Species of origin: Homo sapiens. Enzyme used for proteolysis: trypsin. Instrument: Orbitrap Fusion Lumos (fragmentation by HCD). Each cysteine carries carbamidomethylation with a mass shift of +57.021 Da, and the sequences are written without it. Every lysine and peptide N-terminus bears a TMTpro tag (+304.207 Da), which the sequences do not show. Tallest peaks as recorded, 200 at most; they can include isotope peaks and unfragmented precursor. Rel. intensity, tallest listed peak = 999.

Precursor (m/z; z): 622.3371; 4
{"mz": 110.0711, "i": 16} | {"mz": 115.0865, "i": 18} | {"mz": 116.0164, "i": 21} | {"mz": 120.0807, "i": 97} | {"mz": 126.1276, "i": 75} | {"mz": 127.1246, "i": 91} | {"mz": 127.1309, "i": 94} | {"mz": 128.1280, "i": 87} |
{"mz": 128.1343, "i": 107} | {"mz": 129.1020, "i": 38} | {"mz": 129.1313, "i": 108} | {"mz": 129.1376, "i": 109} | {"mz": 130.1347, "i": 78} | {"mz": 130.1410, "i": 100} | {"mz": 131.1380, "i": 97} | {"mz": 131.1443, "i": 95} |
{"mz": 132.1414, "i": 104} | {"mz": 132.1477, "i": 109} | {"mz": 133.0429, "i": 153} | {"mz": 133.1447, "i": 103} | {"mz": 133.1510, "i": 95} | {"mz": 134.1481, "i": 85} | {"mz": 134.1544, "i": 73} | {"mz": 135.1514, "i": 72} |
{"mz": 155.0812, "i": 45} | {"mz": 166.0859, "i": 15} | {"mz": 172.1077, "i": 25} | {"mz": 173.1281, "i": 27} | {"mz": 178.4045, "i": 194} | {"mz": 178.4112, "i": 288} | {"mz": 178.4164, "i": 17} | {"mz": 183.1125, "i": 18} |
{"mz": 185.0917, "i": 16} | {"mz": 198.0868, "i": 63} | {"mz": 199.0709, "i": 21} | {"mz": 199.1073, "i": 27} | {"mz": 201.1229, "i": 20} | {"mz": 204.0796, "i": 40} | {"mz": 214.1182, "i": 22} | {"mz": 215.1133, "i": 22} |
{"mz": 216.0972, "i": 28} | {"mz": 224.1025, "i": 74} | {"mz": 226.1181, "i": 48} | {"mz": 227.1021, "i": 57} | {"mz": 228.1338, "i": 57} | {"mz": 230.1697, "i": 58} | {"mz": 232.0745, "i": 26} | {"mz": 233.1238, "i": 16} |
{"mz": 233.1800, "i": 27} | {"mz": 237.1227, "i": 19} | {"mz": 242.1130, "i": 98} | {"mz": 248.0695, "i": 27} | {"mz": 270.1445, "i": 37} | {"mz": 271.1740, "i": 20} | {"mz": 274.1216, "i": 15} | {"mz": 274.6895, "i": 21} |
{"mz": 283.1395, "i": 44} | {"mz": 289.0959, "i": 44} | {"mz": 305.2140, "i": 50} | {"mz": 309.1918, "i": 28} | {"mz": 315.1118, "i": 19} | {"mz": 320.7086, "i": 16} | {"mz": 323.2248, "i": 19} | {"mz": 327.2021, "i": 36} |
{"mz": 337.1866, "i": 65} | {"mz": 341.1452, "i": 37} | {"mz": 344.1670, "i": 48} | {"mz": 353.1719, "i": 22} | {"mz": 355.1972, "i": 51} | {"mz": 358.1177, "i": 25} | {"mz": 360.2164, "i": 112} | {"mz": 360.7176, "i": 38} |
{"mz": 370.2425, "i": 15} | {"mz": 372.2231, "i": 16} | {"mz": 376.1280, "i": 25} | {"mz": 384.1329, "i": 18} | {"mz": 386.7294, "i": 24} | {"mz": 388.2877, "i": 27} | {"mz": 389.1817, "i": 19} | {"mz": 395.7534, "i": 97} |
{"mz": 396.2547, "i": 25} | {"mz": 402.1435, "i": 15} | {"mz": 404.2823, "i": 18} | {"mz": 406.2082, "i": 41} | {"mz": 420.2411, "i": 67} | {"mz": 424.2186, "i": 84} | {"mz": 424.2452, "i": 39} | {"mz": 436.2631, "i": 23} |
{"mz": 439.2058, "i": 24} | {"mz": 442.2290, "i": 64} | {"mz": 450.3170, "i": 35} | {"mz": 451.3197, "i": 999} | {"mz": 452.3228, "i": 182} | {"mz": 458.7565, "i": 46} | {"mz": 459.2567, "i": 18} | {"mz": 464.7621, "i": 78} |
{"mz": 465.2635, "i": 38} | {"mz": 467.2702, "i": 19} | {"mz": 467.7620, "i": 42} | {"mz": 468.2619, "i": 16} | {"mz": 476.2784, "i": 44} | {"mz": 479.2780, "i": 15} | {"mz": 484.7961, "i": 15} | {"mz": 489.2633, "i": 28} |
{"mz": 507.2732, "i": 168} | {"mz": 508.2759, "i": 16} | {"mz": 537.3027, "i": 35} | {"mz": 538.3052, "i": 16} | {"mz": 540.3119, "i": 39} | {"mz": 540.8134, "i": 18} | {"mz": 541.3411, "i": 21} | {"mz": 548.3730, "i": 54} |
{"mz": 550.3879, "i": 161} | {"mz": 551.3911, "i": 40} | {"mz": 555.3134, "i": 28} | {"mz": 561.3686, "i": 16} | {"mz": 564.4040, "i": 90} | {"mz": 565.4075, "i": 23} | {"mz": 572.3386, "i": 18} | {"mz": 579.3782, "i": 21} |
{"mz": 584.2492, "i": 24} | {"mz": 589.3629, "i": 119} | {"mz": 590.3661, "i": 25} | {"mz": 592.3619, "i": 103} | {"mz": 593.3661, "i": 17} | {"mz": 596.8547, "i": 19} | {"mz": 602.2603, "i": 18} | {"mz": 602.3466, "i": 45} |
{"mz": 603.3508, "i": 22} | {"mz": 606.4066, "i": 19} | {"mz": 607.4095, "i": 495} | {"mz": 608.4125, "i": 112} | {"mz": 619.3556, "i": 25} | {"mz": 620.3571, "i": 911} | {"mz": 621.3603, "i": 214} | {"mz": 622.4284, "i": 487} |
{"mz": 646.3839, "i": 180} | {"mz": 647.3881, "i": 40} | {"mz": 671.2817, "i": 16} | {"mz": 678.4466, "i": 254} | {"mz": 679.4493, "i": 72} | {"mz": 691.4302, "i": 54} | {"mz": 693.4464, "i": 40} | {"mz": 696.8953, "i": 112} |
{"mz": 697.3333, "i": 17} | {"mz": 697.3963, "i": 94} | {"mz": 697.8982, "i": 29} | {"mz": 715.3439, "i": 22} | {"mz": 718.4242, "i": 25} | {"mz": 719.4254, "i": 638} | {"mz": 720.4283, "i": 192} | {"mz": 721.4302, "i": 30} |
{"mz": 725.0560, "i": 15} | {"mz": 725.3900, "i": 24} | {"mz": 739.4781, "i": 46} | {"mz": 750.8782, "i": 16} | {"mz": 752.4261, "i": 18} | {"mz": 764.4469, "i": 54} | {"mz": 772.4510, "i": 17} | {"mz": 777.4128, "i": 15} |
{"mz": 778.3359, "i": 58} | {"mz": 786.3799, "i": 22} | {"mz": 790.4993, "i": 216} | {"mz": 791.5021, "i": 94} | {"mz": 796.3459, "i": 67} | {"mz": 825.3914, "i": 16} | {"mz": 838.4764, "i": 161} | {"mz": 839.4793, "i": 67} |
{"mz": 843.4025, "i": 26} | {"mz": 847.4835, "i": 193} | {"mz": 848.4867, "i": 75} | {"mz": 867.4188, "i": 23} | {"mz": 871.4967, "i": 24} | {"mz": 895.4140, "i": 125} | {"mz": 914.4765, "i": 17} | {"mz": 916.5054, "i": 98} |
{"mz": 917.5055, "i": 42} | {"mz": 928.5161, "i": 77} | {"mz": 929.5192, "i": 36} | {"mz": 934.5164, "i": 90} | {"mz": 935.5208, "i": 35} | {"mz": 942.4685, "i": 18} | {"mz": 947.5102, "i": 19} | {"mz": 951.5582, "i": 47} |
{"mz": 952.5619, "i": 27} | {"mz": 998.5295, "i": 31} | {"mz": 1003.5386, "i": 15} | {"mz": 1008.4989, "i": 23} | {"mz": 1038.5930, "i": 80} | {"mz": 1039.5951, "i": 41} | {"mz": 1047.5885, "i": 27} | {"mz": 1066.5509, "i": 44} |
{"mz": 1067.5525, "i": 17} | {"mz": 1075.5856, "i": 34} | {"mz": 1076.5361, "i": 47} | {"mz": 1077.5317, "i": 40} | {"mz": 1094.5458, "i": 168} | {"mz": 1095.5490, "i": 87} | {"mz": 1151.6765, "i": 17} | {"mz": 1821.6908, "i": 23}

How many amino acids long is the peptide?
18 residues.

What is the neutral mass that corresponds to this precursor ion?
Evaluating 4 × (m/z − 1.00728) gives 2485.319 Da.

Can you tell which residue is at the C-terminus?
Lysine, i.e. K.

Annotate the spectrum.
451.3197 y1, 550.3879 y2, 607.4095 y3, 678.4466 y4, 838.4764 y5, 951.5582 y6, 1038.5930 y7, 1151.6765 y8, 696.8953 y11^2, 420.2411 b1, 507.2732 b2, 620.3571 b3, 719.4254 b4, 847.4835 b5, 934.5164 b6, 1094.5458 b7, 489.2633 b2-H2O, 602.3466 b3-H2O, 916.5054 b6-H2O, 1076.5361 b7-H2O, 479.2780 a2, 592.3619 a3, 691.4302 a4, 1066.5509 a7, 155.0812 int PG, 173.1281 int SL-CO, 183.1125 int SL-H2O, 198.0868 int QS-H2O, 201.1229 int SL, 204.0796 int CA-CO, 216.0972 int QS, 224.1025 int PGS-H2O, 228.1338 int VQ, 232.0745 int CA, 242.1130 int PGS, 248.0695 int SC, 274.1216 int LC, 289.0959 int CAG, 315.1118 int CPG, 355.1972 int PGSL, 358.1177 int QSC-H2O, 376.1280 int QSC, 402.1435 int SCPG, 442.2290 int PGSLS, 555.3134 int PGSLSL, 133.0429 imm. C(cam), 305.2140 intact tag, 126.1276 reporter ion, 127.1246 reporter ion, 127.1309 reporter ion, 128.1280 reporter ion, 128.1343 reporter ion, 129.1313 reporter ion, 129.1376 reporter ion, 130.1347 reporter ion, 130.1410 reporter ion, 131.1380 reporter ion, 131.1443 reporter ion, 132.1414 reporter ion, 132.1477 reporter ion, 133.1447 reporter ion, 133.1510 reporter ion, 134.1481 reporter ion, 134.1544 reporter ion, 135.1514 reporter ion, 452.3228 y1 13C, 508.2759 b2 13C, 551.3911 y2 13C, 593.3661 a3 13C, 603.3508 b3-H2O 13C, 608.4125 y3 13C, 621.3603 b3 13C, 679.4493 y4 13C, 697.3963 y11^2 13C, 697.8982 y11^2 13C2, 720.4283 b4 13C, 721.4302 b4 13C2, 839.4793 y5 13C, 848.4867 b5 13C, 917.5055 b6-H2O 13C, 935.5208 b6 13C, 952.5619 y6 13C, 1039.5951 y7 13C, 1067.5525 a7 13C, 1077.5317 b7-H2O 13C, 1095.5490 b7 13C

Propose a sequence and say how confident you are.
DSLVQSCPGSLSLCAGVK
P(correct): 99%

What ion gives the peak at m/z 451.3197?
m/z: 451.3197 | Ion: y1 | Description: the last residue (K), charge 1+

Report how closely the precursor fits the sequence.
Computed m/z 622.3364, giving +1.1 ppm error.

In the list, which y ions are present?
y1, y2, y3, y4, y5, y6, y7, y8 and y11.

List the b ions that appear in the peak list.
b1, b2, b3, b4, b5, b6 and b7.